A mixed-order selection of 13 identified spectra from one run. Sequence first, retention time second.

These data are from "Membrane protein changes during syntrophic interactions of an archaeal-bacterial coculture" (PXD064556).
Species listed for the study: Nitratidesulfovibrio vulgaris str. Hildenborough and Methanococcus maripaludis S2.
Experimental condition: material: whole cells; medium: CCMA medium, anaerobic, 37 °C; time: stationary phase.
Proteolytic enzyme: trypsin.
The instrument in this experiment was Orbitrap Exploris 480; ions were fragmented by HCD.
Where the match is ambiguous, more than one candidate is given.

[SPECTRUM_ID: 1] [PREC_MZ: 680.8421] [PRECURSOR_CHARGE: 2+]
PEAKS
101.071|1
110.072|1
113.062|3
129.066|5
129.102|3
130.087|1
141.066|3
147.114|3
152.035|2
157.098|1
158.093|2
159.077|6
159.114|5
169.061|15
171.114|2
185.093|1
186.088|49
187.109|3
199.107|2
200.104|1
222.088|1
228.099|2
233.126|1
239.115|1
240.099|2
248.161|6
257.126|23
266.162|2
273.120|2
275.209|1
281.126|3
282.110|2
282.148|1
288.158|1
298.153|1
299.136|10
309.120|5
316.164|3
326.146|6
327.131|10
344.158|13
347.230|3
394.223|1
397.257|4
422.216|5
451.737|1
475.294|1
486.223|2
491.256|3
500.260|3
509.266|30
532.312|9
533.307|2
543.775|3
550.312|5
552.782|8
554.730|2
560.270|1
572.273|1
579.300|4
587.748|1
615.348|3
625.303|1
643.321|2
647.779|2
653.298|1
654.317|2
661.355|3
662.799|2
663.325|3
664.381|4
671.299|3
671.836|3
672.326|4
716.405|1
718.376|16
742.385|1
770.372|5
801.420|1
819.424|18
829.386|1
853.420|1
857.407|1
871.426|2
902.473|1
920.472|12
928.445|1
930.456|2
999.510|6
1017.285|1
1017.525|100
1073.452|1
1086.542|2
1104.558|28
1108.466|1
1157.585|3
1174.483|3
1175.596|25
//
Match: GQASPTTGEGQVTK (0.99)
Ion assignments:
mz,ion
101.071,imm. Q
129.102,y1-H2O
130.087,y1-NH3
141.066,int. AS-H2O
147.114,y1
157.098,int. SP-CO
158.093,a2
159.077,int. AS
169.061,b2-NH3
171.114,int. PT-CO
185.093,int. SP
186.088,b2
199.107,int. PT
200.104,int. QA
239.115,b3-H2O
240.099,b3-NH3
248.161,y2
257.126,b3
316.164,a4
326.146,b4-H2O
327.131,b4-NH3
344.158,b4
347.230,y3
451.737,y9-H2O++
475.294,y4
486.223,int. PTTGE
500.260,y10-H2O++
509.266,y10++
532.312,y5
543.775,y11-H2O++
552.782,y11++
579.300,y12-H2O++
625.303,b7-H2O
643.321,y13-H2O++
661.355,y6
671.836,parent-H2O++
672.326,parent-NH3++
718.376,y7
801.420,y8-H2O
819.424,y8
920.472,y9
999.510,y10-H2O
1017.525,y10
1086.542,y11-H2O
1104.558,y11
1157.585,y12-H2O
1175.596,y12
Retention time: 8.3 min

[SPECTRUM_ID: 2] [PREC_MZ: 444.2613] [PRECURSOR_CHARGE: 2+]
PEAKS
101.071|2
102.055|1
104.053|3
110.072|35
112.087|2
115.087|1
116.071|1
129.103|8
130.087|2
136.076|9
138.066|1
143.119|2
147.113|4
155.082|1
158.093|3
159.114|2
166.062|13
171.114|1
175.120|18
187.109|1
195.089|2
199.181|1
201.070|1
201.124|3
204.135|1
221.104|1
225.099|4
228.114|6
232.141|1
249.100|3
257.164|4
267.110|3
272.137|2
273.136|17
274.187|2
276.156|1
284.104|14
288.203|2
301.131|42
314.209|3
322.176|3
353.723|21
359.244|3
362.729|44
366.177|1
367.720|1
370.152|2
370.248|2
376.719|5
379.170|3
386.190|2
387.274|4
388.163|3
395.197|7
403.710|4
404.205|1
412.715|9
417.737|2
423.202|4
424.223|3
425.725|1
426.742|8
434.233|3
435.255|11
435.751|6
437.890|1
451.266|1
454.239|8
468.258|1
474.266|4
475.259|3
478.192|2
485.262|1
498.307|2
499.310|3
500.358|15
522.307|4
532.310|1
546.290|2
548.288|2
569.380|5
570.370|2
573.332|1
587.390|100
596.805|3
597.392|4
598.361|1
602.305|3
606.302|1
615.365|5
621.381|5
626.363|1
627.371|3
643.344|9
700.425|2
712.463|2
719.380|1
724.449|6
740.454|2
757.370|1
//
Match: YHSLIVR (0.99)
Ion assignments:
mz,ion
110.072,imm. H
112.087,imm. R-NH3
136.076,imm. Y
158.093,y1-NH3
175.120,y1
201.124,int. SL
225.099,int. HS
257.164,y2-NH3
273.136,a2
274.187,y2
301.131,b2
314.209,int. SLI
353.723,y6-H2O++
362.729,y6++
370.152,b3-H2O
370.248,y3-NH3
387.274,y3
388.163,b3
435.255,parent-H2O++
435.751,parent-NH3++
451.266,int. HSLI
500.358,y4
569.380,y5-H2O
587.390,y5
724.449,y6
Retention time: 13.7 min

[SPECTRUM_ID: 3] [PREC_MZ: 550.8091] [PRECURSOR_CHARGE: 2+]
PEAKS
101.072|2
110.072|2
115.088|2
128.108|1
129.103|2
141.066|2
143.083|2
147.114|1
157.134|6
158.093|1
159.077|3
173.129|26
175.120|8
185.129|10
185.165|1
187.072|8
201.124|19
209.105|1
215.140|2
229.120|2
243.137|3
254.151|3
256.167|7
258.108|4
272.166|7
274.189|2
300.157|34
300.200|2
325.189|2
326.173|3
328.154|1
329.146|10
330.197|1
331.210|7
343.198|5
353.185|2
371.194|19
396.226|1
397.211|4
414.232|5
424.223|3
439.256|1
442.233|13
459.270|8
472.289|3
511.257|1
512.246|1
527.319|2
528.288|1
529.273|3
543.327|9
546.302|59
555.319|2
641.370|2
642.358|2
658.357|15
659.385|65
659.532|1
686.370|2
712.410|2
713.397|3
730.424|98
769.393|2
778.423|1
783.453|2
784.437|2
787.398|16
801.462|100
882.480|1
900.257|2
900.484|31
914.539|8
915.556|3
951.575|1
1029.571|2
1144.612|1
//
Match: ADIAALSQGVR (0.99)
Ion assignments:
mz,ion
101.072,imm. Q
115.088,int. AA-CO
143.083,int. AA
157.134,int. IA-CO
158.093,y1-NH3
159.077,a2
173.129,int. LS-CO
175.120,y1
185.129,int. IA
187.072,b2
201.124,int. LS
229.120,int. DI
256.167,int. IAA
274.189,y2
300.157,b3
330.197,y6++
331.210,y3
343.198,a4
353.185,b4-H2O
371.194,b4
424.223,b5-H2O
442.233,b5
459.270,y4
527.319,a6
528.288,y5-H2O
529.273,y5-NH3
546.302,y5
555.319,b6
641.370,y6-H2O
659.385,y6
712.410,y7-H2O
713.397,y7-NH3
730.424,y7
783.453,y8-H2O
784.437,y8-NH3
801.462,y8
914.539,y9
1029.571,y10
Retention time: 22.5 min

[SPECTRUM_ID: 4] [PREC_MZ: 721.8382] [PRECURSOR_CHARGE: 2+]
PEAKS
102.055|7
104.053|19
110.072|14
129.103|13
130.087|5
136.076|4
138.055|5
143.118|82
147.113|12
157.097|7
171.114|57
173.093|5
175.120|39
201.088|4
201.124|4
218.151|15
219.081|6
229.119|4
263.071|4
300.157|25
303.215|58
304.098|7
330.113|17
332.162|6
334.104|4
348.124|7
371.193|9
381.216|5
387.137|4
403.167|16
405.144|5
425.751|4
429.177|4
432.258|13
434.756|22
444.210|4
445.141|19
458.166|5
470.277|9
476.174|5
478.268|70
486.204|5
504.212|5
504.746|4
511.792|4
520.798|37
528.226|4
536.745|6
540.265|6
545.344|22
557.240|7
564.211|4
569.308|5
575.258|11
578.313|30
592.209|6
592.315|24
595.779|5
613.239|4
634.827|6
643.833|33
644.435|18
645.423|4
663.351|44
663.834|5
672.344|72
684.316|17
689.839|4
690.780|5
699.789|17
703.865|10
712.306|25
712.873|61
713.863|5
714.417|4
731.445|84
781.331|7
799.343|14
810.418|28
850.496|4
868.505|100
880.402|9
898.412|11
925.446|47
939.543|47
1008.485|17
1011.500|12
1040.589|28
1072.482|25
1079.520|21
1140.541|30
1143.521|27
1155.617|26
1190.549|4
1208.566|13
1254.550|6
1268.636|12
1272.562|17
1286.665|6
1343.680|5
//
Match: AVEAM(+15.99)DFANPYAK (0.99)
Ion assignments:
mz,ion
102.055,imm. E
104.053,imm. M
129.103,y1-H2O
130.087,y1-NH3
136.076,imm. Y
143.118,a2
147.113,y1
171.114,b2
201.124,y2-NH3
218.151,y2
300.157,b3
330.113,int. EAM(+15.99)-H2O
332.162,int. PYA
348.124,int. EAM(+15.99)
371.193,b4
381.216,y3
478.268,y4
504.746,y9-CH4SO++
528.226,y9-NH3++
536.745,y9++
592.315,y5
663.351,y6
689.839,parent-CH4SO++
810.418,y7
925.446,y8
1008.485,y9-CH4SO
1072.482,y9
1079.520,y10-CH4SO
1143.521,y10
1208.566,y11-CH4SO
1254.550,y11-H2O
1272.562,y11
Retention time: 23.4 min

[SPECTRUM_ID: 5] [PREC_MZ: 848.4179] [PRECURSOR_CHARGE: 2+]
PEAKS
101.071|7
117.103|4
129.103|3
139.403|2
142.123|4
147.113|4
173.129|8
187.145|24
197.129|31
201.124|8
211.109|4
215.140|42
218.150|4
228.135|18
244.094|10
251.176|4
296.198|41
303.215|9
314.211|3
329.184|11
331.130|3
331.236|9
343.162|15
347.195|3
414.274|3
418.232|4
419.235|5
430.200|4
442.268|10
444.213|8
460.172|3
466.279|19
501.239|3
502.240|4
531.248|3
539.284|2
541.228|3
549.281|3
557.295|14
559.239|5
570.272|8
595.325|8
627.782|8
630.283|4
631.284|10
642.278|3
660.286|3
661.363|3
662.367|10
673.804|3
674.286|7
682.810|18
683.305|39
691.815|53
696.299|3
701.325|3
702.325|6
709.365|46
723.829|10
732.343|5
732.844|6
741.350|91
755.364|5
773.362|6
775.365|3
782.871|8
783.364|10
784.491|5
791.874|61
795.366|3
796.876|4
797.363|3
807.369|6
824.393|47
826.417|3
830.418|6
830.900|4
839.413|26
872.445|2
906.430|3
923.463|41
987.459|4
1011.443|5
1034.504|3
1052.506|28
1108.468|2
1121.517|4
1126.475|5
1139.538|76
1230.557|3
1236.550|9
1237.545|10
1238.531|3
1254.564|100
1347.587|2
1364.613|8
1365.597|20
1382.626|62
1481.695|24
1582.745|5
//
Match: ITVQDSEVDNEYRK (0.99)
Ion assignments:
mz,ion
101.071,imm. Q
129.103,y1-H2O
147.113,y1
173.129,int. TV-CO
187.145,a2
197.129,b2-H2O
201.124,int. TV
215.140,b2
228.135,int. VQ
244.094,int. QD
296.198,b3-H2O
303.215,y2
314.211,b3
329.184,int. TVQ
343.162,int. VQD
414.274,a4
442.268,b4
444.213,int. TVQD
460.172,int. QDSE
466.279,y3
539.284,b5-H2O
557.295,b5
570.272,y9++
595.325,y4
627.782,y10++
682.810,y11-H2O++
683.305,y11-NH3++
691.815,y11++
709.365,y5
732.343,y12-H2O++
732.844,y12-NH3++
741.350,y12++
755.364,b7-H2O
775.365,b13++
782.871,y13-H2O++
783.364,y13-NH3++
791.874,y13++
807.369,y6-NH3
824.393,y6
839.413,parent-H2O++
872.445,b8
906.430,y7-NH3
923.463,y7
987.459,b9
1034.504,y8-H2O
1052.506,y8
1121.517,y9-H2O
1139.538,y9
1230.557,b11
1236.550,y10-H2O
1237.545,y10-NH3
1254.564,y10
1364.613,y11-H2O
1365.597,y11-NH3
1382.626,y11
1481.695,y12
1582.745,y13
Retention time: 14.9 min

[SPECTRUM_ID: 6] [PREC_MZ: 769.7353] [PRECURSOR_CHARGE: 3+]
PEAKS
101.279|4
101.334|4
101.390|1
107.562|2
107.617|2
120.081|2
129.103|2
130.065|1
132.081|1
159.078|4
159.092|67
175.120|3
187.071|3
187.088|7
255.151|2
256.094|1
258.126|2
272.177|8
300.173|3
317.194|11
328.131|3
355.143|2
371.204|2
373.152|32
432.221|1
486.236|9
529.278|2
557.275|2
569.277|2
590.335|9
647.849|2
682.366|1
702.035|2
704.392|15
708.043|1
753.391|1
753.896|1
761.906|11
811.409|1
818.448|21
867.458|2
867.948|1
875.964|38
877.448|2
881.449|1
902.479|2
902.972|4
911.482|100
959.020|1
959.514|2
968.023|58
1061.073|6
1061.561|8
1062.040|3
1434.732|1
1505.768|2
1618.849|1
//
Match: DAWLADLDLDVLRELHDAAR (0.99)
Ion assignments:
mz,ion
159.078,a2
159.092,imm. W
175.120,y1
187.071,b2
258.126,int. AW
272.177,int. WL-CO
300.173,int. WL
317.194,y3
355.143,b3-H2O
373.152,b3
432.221,y4
486.236,b4
529.278,a5
557.275,b5
569.277,y5
590.335,y10++
647.849,y11++
682.366,y6
704.392,y12++
753.391,y13-NH3++
753.896,y13-NH3++ iso1
761.906,y13++
811.409,y7
818.448,y14++
875.964,y15++
902.479,y16-H2O++
902.972,y16-NH3++
911.482,y16++
959.020,y17-H2O++
959.514,y17-NH3++
968.023,y17++
1505.768,y13-NH3
1618.849,y14-NH3
Retention time: 51.8 min

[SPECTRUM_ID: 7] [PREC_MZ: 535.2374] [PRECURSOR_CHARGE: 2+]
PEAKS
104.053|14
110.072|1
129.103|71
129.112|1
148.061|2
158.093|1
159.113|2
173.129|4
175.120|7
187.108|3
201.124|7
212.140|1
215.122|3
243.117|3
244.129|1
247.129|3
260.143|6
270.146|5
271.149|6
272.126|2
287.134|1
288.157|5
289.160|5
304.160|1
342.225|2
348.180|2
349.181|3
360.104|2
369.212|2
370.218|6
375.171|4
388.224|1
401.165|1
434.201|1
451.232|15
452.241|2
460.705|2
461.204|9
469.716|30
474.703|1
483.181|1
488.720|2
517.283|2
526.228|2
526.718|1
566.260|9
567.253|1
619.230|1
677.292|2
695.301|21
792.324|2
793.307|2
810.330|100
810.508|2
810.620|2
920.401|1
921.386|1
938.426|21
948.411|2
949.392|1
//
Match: MKDEDFER (0.99)
Ion assignments:
mz,ion
104.053,imm. M
129.112,imm. R
158.093,y1-NH3
175.120,y1
243.117,b2-NH3
244.129,int. KD
260.143,b2
287.134,y2-NH3
304.160,y2
360.104,int. DED
375.171,b3
434.201,y3-NH3
451.232,y3
461.204,y7-NH3++
469.716,y7++
526.228,parent-H2O++
566.260,y4
677.292,y5-H2O
695.301,y5
792.324,y6-H2O
793.307,y6-NH3
810.330,y6
938.426,y7
Retention time: 10.6 min

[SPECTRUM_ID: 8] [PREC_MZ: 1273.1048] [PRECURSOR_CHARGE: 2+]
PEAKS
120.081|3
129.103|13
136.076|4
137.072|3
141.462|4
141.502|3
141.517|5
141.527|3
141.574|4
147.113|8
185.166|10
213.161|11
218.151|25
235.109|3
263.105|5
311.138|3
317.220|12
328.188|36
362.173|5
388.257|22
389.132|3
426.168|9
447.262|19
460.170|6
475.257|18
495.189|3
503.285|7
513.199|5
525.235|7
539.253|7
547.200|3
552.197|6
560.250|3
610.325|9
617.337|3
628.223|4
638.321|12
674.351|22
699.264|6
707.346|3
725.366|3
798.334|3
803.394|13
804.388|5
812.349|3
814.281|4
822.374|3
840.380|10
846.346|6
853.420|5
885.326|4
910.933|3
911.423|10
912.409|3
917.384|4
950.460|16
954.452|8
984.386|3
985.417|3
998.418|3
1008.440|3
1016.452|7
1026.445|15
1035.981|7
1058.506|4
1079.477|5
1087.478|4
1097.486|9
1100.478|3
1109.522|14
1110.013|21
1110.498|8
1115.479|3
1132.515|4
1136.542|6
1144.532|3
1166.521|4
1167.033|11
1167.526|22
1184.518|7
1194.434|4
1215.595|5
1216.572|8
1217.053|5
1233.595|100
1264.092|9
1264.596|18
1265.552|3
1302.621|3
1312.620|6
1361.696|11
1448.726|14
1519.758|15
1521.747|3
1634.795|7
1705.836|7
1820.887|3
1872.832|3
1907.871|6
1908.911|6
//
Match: IVDFYSDADASKPWFEGNDAVAK (0.99)
Ion assignments:
mz,ion
120.081,imm. F
129.103,y1-H2O
136.076,imm. Y
147.113,y1
185.166,a2
213.161,b2
218.151,y2
235.109,int. DF-CO
263.105,int. DF
311.138,int. FY
317.220,y3
328.188,b3
362.173,int. VDF
388.257,y4
389.132,int. SDAD
426.168,int. DFY
447.262,a4
475.257,b4
503.285,y5
513.199,int. DFYS
525.235,int. VDFY
560.250,int. PWFE
610.325,a5
617.337,y6
638.321,b5
674.351,y7
707.346,b6-H2O
803.394,y8
822.374,b7-H2O
840.380,b7
853.420,y16++
910.933,y17++
911.423,b8
950.460,y9
954.452,y18++
1008.440,b9-H2O
1026.445,b9
1035.981,y19++
1079.477,b19++
1097.486,b10
1109.522,y20++
1136.542,y10
1166.521,b11-H2O
1167.033,y21++
1167.526,y21++ iso1
1184.518,b11
1215.595,y11-H2O
1216.572,y22++
1233.595,y11
1264.092,parent-H2O++
1264.596,parent-NH3++
1312.620,b12
1361.696,y12
1448.726,y13
1519.758,y14
1634.795,y15
1705.836,y16
1907.871,y18
Retention time: 33.6 min

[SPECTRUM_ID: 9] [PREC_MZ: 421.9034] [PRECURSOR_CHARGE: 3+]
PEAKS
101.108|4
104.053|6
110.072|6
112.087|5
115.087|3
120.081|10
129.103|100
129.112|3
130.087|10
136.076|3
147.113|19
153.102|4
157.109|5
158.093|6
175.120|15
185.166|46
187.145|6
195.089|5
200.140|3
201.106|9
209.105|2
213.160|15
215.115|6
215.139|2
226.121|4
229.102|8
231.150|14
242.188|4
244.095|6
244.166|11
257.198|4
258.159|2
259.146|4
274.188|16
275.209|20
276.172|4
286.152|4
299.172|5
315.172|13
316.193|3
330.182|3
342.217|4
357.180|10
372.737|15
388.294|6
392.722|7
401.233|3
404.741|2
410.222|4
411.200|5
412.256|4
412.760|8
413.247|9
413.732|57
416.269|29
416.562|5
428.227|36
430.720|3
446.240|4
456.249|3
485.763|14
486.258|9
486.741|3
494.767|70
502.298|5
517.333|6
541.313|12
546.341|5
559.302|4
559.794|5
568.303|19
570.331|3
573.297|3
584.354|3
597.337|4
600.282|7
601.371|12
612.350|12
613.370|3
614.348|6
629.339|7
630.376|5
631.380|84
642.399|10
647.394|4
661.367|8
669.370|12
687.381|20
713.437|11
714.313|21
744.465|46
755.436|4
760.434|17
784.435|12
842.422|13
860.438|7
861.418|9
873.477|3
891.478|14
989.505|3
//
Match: KFPMVDRDKK (0.99)
Ion assignments:
mz,ion
101.108,a1
104.053,imm. M
112.087,imm. R-NH3
120.081,imm. F
129.103,y1-H2O
130.087,y1-NH3
147.113,y1
257.198,y2-H2O
258.159,b2-H2O
259.146,b2-NH3
275.209,y2
276.172,b2
330.182,y8+++
446.240,y7++
485.763,y8-H2O++
486.258,b4-H2O
486.741,b8-NH3++
494.767,y8++
546.341,y4
559.302,b9++
559.794,y9-NH3++
568.303,y9++
661.367,y5
760.434,y6
873.477,y7-H2O
891.478,y7
989.505,b8
Retention time: 9.5 min

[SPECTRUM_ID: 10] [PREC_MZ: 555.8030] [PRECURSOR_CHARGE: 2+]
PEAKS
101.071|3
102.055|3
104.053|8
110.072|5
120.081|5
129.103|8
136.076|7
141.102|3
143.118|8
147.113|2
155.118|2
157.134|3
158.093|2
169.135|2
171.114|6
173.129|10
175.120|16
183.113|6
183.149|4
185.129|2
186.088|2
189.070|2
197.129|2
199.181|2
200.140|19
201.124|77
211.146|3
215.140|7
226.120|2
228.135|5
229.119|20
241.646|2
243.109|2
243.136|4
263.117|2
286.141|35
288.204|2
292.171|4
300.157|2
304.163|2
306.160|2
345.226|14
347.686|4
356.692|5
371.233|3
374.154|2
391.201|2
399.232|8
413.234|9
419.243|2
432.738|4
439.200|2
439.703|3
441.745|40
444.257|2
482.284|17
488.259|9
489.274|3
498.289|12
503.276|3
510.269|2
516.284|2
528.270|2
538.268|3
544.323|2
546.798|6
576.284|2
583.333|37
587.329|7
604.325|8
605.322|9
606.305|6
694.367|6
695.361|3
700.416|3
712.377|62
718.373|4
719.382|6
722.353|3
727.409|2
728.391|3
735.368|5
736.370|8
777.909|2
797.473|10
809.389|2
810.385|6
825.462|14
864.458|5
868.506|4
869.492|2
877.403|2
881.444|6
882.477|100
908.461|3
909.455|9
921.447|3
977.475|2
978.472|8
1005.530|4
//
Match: DLGLETHGLR (0.99)
Ion assignments:
mz,ion
102.055,imm. E
110.072,imm. H
143.118,int. LG-CO
158.093,y1-NH3
171.114,int. LG
175.120,y1
201.124,a2
215.140,int. LE-CO
229.119,b2
243.136,int. LE
286.141,b3
288.204,y2
292.171,y5++
300.157,int. GLE
345.226,y3
347.686,y6-H2O++
356.692,y6++
413.234,y7++
432.738,y8-H2O++
441.745,y8++
482.284,y4
498.289,y9++
528.270,b5
546.798,parent-H2O++
583.333,y5
694.367,y6-H2O
712.377,y6
825.462,y7
882.477,y8
Retention time: 20.3 min

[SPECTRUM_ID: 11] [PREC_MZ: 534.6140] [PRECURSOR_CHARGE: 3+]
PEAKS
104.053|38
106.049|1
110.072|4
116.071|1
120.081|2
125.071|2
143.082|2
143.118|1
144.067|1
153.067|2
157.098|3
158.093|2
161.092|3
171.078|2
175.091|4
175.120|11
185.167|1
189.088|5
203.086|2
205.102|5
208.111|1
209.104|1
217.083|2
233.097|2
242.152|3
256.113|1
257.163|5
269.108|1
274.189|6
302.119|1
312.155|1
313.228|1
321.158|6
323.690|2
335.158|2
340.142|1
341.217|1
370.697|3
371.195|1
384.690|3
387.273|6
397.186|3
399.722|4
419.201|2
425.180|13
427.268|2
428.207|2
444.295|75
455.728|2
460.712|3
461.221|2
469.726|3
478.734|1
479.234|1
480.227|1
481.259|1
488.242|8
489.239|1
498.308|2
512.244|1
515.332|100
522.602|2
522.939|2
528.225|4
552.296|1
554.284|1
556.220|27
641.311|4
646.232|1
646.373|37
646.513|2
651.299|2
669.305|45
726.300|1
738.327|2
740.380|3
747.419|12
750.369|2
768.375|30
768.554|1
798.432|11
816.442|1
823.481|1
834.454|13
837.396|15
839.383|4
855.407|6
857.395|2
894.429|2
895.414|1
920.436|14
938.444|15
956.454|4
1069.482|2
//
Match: DTAHMLVSTMAGLVR (0.99)
Ion assignments:
mz,ion
104.053,imm. M
110.072,imm. H
158.093,y1-NH3
175.091,int. MA-CO
175.120,y1
189.088,a2
203.086,int. MA
205.102,int. TM-CO
209.104,int. AH
217.083,b2
233.097,int. TM
242.152,int. AGL
257.163,y2-NH3
269.108,int. HM
274.189,y2
323.690,y6++
335.158,b6++
340.142,int. AHM
341.217,int. AGLV
384.690,b7++
387.273,y3
397.186,a4
419.201,b8-H2O++
425.180,b4
427.268,y4-NH3
428.207,b8++
444.295,y4
469.726,b9-H2O++
478.734,b9++
479.234,b9++ iso1
481.259,int. HMLV
498.308,y5-NH3
515.332,y5
528.225,a5
556.220,b5
641.311,a6
646.373,y6
651.299,b6-H2O
669.305,b6
740.380,a7
747.419,y7
750.369,b7-H2O
768.375,b7
816.442,y8-H2O
834.454,y8
837.396,b8-H2O
855.407,b8
938.444,b9-H2O
956.454,b9
1069.482,b10-H2O
Retention time: 40.8 min

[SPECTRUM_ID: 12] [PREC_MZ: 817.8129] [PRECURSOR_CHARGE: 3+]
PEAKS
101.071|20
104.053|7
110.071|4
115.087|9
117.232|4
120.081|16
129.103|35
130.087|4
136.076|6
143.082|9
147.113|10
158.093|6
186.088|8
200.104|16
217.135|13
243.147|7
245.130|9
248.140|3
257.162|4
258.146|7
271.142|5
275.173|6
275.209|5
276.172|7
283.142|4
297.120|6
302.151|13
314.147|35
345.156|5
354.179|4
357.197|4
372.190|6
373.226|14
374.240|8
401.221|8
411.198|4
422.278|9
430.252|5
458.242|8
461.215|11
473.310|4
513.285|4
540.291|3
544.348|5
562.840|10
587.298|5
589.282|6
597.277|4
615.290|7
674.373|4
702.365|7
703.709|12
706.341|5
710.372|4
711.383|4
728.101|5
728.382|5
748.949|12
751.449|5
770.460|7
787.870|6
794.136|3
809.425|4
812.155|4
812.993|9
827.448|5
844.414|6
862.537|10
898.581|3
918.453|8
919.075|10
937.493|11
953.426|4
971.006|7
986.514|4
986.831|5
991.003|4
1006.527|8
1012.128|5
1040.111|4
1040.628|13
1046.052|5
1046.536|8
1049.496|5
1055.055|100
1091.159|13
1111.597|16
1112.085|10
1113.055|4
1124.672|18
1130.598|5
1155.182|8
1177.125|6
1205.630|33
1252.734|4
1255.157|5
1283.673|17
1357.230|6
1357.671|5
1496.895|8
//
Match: AAGATGWIVKPFKPEQLLAVVQK (0.99)
Ion assignments:
mz,ion
101.071,imm. Q
115.087,a2
120.081,imm. F
129.103,y1-H2O
130.087,y1-NH3
143.082,b2
147.113,y1
200.104,b3
243.147,a4
257.162,y2-H2O
258.146,y2-NH3
271.142,b4
275.173,y2
345.156,int. TGW
354.179,b5-H2O
357.197,int. GWI
372.190,b5
373.226,int. KPF
374.240,y3
411.198,b6-H2O
458.242,int. TGWI
473.310,y4
544.348,y5
562.840,y10++
587.298,a7
597.277,b7-H2O
615.290,b7
710.372,b8-H2O
728.382,b8
748.949,y13++
751.449,y20+++
770.460,y21+++
794.136,y22+++
809.425,b9-H2O
812.993,y14++
827.448,b9
862.537,y15++
898.581,y8
919.075,y16++
1012.128,y17++
1040.628,y18++
1091.159,y19++
1124.672,y10
1155.182,y21++
1496.895,y13
Likely also present: NAQFPFGVGMLPANTRPGSPTGGGNFYIFKK (4+, m/z 818.42): b2 186.088, y2 275.209, b3 314.147, y3 422.278, b4 461.215, b9 918.453, b10 1049.496
Retention time: 37.3 min

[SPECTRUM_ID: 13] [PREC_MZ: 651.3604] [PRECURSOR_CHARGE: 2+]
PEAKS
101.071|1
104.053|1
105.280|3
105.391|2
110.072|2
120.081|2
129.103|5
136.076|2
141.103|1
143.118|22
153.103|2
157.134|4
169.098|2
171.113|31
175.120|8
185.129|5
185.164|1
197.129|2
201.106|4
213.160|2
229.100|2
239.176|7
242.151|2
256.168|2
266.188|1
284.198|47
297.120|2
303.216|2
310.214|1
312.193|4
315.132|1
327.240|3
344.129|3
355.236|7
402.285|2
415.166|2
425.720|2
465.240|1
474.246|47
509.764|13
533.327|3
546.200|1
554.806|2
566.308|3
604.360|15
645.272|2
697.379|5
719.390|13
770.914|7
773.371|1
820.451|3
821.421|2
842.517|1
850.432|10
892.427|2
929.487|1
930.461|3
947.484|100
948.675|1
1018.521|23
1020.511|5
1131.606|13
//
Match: AVLAPMDAMVKR (0.99)
Ion assignments:
mz,ion
104.053,imm. M
141.103,int. AP-CO
143.118,a2
153.103,b2-H2O
157.134,int. LA-CO
169.098,int. AP
171.113,b2
175.120,y1
185.129,int. LA
185.164,int. VL-CO
201.106,int. PM-CO
213.160,int. VL
229.100,int. PM
266.188,b3-H2O
284.198,b3
303.216,y2
327.240,a4
344.129,int. PMD
355.236,b4
402.285,y3
415.166,int. APMD
425.720,y7++
465.240,y8-H2O++
474.246,y8++
509.764,y9++
533.327,y4
566.308,y10++
604.360,y5
645.272,int. PMDAMV
719.390,y6
850.432,y7
930.461,y8-NH3
947.484,y8
1018.521,y9
1131.606,y10
Retention time: 24.1 min